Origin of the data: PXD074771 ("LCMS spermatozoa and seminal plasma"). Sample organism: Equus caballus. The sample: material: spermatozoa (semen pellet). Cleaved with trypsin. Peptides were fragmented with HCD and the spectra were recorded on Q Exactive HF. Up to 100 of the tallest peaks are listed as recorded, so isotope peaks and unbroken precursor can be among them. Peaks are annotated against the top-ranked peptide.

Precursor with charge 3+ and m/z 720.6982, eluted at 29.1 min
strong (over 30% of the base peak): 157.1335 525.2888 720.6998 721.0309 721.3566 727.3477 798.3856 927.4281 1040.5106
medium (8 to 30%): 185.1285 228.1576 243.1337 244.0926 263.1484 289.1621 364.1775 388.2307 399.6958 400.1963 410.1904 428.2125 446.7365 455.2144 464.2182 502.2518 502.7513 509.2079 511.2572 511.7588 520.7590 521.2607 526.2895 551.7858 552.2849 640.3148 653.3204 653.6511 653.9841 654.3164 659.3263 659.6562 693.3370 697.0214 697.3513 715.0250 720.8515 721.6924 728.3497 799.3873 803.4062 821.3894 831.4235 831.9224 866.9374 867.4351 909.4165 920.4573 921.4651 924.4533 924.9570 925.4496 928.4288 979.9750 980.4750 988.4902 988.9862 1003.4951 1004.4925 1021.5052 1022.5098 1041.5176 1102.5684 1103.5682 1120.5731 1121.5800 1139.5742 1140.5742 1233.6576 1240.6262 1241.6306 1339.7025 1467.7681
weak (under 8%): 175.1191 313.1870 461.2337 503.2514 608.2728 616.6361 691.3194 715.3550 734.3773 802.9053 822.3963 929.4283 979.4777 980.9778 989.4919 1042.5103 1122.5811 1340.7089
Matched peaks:
175.1191	y1
289.1621	y3
388.2307	y4
525.2888	y5
263.1484	y5^2
640.3148	y6
727.3477	y7
364.1775	y7^2
798.3856	y8
399.6958	y8^2
927.4281	y9
464.2182	y9^2
1040.5106	y10
520.7590	y10^2
1139.5742	y11
1240.6262	y12
1339.7025	y13
1467.7681	y14
734.3773	y14^2
802.9053	y15^2
831.4235	y16^2
866.9374	y17^2
924.4533	y18^2
616.6361	y18^3
988.4902	y19^2
659.3263	y19^3
697.0214	y20^3
185.1285	b2
313.1870	b3
428.2125	b4
693.3370	b7
821.3894	b8
920.4573	b9
1021.5052	b10
511.2572	b10^2
1120.5731	b11
1233.6576	b12
909.4165	y9-H2O
455.2144	y9-H2O^2
979.4777	y19-H2O^2
979.9750	y19-NH3^2
1003.4951	b10-H2O
502.2518	b10-H2O^2
1102.5684	b11-H2O
551.7858	b11-H2O^2
157.1335	a2
715.0250	precursor-NH3^3
720.6998	precursor^3
243.1337	LE internal
244.0926	QD internal
400.1963	y8^2 13C
502.7513	b10-H2O^2 13C
503.2514	b10-H2O^2 13C2
511.7588	b10^2 13C
521.2607	y10^2 13C
526.2895	y5 13C
552.2849	b11-H2O^2 13C
659.6562	y19^3 13C
697.3513	y20^3 13C
715.3550	precursor-NH3^3 13C
721.0309	precursor^3 13C
728.3497	y7 13C
799.3873	y8 13C
803.4062	y15^2 13C
822.3963	b8 13C
831.9224	y16^2 13C
867.4351	y17^2 13C
921.4651	b9 13C
924.9570	y18^2 13C
928.4288	y9 13C
929.4283	y9 13C2
980.4750	y19-NH3^2 13C
980.9778	y19-NH3^2 13C2
988.9862	y19^2 13C
989.4919	y19^2 13C2
1004.4925	b10-H2O 13C
1022.5098	b10 13C
1041.5176	y10 13C
1103.5682	b11-H2O 13C
1121.5800	b11 13C
1122.5811	b11 13C2
1140.5742	y11 13C
1241.6306	y12 13C
1340.7089	y13 13C
Best candidate: ALQDAGHQVTVLEASDHVGGR, 0.99
Mods: none; Chemical formula: C90H146N30O32; Mass error: +0.4 ppm; Intensity explained: 84%; Bond coverage: 19 of 20; From protein: Amine oxidase (LOC100147151, F7CWC8); Taxon: Equus caballus; Measured neutral mass: 2159.073 Da; Order not fixed by the main ion series: none